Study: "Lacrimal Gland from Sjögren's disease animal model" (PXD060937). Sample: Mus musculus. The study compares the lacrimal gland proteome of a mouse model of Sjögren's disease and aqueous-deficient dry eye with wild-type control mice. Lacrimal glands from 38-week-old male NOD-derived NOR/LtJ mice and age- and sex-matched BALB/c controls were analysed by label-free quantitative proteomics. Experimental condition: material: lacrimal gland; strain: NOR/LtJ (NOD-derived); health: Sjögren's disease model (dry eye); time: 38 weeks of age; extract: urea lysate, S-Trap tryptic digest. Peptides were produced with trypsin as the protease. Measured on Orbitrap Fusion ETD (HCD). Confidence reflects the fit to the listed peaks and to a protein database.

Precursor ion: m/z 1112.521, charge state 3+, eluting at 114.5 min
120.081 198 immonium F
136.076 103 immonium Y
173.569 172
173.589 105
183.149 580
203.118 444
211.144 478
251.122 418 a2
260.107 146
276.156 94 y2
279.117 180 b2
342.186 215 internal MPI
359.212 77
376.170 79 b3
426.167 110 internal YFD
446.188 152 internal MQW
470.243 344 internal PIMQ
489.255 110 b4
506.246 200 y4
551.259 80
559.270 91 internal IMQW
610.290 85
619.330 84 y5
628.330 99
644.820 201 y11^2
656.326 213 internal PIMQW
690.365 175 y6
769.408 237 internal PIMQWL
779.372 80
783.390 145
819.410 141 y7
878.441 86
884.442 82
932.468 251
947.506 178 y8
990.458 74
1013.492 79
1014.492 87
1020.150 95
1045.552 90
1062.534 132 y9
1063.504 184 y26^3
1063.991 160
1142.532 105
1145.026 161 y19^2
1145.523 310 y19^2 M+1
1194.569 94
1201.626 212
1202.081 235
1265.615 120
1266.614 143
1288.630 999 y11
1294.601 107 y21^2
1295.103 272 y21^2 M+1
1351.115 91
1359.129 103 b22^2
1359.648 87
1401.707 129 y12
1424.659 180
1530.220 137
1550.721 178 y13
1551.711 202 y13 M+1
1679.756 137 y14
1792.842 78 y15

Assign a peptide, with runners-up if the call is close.
FMPIMQWLYFDALEC(+45.99)LPEDKEALTEEK
Match confidence: 99%
Close rivals: none found